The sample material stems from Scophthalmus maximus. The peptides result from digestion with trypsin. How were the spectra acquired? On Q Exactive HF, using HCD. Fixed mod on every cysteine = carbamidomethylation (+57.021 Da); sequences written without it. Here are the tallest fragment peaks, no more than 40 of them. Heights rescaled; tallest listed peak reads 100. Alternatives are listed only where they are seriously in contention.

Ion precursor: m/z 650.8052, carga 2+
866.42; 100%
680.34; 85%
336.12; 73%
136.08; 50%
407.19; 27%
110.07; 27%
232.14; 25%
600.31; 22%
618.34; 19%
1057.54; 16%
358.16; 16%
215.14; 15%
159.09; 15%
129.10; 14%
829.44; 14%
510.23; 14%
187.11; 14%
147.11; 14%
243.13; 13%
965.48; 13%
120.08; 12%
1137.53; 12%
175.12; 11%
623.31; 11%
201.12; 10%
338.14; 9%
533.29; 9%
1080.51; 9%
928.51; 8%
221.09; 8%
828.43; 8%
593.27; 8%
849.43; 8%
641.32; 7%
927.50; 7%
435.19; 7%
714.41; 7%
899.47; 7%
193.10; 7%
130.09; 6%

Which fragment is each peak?
  175.12 y1+ +R
  232.14 y2+ +G
  510.23 y4+ +YD
  623.31 y5+ +L
  680.34 y6+ +G
  866.42 y7+ +W
  965.48 y8+ +V
  1080.51 y9+ +D
  1137.53 y10+ +G
  221.09 b2+ +YG
  336.12 b3+ +D
  435.19 b4+ +V
  193.10 a2+
  407.19 a4+
  136.08 Y immonium
  159.09 W immonium

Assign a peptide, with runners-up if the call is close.
#1 YGDVWGLYDGR (confidence 0.90)

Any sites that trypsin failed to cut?
No.